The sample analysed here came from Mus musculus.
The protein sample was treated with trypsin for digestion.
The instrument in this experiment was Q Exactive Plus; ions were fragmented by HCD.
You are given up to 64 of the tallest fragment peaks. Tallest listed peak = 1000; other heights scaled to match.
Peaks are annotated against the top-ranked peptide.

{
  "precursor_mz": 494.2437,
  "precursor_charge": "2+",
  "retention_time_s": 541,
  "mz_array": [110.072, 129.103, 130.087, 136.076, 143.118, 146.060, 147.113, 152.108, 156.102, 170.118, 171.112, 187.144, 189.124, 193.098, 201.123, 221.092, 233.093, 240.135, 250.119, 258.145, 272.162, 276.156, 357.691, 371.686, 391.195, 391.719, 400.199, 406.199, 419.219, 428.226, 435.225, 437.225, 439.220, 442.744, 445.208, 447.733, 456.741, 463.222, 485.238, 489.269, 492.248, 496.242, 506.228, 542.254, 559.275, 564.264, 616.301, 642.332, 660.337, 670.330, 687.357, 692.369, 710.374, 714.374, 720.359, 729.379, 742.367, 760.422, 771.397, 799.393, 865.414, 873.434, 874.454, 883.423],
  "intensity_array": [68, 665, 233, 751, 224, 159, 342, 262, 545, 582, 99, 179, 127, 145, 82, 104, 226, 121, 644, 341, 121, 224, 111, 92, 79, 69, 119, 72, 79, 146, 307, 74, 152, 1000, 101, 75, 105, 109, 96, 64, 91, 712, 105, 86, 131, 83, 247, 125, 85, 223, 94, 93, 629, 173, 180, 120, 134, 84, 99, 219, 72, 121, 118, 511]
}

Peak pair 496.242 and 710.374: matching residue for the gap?
gap=214.132; residue=lysine (K) with hydroxyisobutyrylation; residue mass=214.132

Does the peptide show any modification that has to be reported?
Yes, the following: hydroxyisobutyrylation on K3.

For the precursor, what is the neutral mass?
986.473 Da. Working: subtract the proton mass 1.00728 from the m/z, then multiply by 2.

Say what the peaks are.
- 147.113: y1
- 276.156: y2
- 439.220: y3
- 496.242: y4
- 710.374: y5
- 873.434: y6
- 437.225: y6++
- 492.248: b3
- 129.103: y1-H2O
- 130.087: y1-NH3
- 258.145: y2-H2O
- 692.369: y5-H2O
- 250.119: a2
- 485.238: prec-H2O++
- 435.225: internal YK[hydroxyisobutyryl]G
- 136.076: imm Y

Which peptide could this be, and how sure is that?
{"NYK[hydroxyisobutyryl]GYEK": 0.90}

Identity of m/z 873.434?
That's y6 at m/z 873.434, in other words the last 6 residues (YKGYEK), charge 1+.